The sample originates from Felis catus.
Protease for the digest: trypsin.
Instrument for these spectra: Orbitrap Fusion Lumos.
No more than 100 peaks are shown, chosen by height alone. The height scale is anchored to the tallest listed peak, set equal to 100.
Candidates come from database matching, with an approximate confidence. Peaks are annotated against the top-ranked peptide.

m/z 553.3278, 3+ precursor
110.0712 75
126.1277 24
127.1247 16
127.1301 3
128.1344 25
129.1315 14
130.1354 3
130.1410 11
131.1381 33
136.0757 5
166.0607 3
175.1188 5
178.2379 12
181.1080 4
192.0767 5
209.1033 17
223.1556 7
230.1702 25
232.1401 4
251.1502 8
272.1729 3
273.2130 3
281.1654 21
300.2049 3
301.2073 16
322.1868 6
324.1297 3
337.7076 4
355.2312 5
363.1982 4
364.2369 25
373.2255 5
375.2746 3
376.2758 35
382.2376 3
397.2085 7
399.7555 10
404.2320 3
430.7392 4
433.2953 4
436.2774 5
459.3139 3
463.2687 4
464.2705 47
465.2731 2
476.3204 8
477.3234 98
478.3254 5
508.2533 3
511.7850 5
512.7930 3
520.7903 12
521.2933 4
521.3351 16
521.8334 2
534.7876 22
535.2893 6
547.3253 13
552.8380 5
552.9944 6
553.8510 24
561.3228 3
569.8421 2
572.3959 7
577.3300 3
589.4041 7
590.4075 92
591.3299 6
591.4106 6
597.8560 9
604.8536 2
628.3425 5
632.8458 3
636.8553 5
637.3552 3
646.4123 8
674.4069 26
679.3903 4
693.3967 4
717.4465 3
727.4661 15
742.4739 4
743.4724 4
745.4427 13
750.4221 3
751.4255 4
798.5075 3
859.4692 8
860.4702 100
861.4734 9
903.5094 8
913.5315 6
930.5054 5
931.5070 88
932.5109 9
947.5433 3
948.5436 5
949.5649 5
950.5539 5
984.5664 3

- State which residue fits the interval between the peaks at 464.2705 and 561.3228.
  Delta = 97.0523; match: proline (P) (residue mass 97.0528).

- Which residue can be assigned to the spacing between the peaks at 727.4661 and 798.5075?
  Subtraction gives 71.0414, which matches the residue mass of alanine (A) (71.0371).

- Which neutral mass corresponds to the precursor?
  1656.962 Da [(m/z − 1.00728) × 3].

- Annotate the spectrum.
  376.2758 -> y1 +K(+229.16), 477.3234 -> y2 +T, 590.4075 -> y3 +L, 727.4661 -> y4 +H, 364.2369 -> y4++, 798.5075 -> y5 +A, 399.7555 -> y5++, 913.5315 -> y6 +D, 984.5664 -> y7 +A, 597.8560 -> y9++ +PL, 679.3903 -> y10++ +Y, 301.2073 -> b1 +(+229.16)-A, 464.2705 -> b2 +Y, 561.3228 -> b3 +P, 674.4069 -> b4 +L, 745.4427 -> b5 +A, 860.4702 -> b6 +D, 931.5070 -> b7 +A, 534.7876 -> b8++ +H, 591.3299 -> b9++ +L, 459.3139 -> y2-H2O, 572.3959 -> y3-H2O, 355.2312 -> y4-H2O++, 632.8458 -> b10-H2O++, 273.2130 -> a1, 436.2774 -> a2, 646.4123 -> a4, 717.4465 -> a5, 903.5094 -> a7, 547.3253 -> p-H2O+++, 181.1080 -> AH-CO internal, 209.1033 -> AH internal, 223.1556 -> HL-CO internal, 251.1502 -> HL internal, 322.1868 -> AHL internal, 324.1297 -> DAH internal, 397.2085 -> PLAD internal, 110.0712 -> imm H, 136.0757 -> imm Y, 230.1702 -> cleaved tag, 126.1277 -> reporter ion, 127.1247 -> reporter ion, 127.1301 -> reporter ion, 128.1344 -> reporter ion, 129.1315 -> reporter ion, 130.1354 -> reporter ion, 130.1410 -> reporter ion, 131.1381 -> reporter ion, 465.2731 -> b2 iso1, 478.3254 -> y2 iso1, 535.2893 -> b8++ iso1, 591.4106 -> y3 iso1, 861.4734 -> b6 iso1, 932.5109 -> b7 iso1

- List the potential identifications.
  #1 (+229.16)-AYPLADAHLTK(+229.16) (confidence 0.99)

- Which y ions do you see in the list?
  y1, y2, y3, y4, y5, y6, y7, y9 and y10.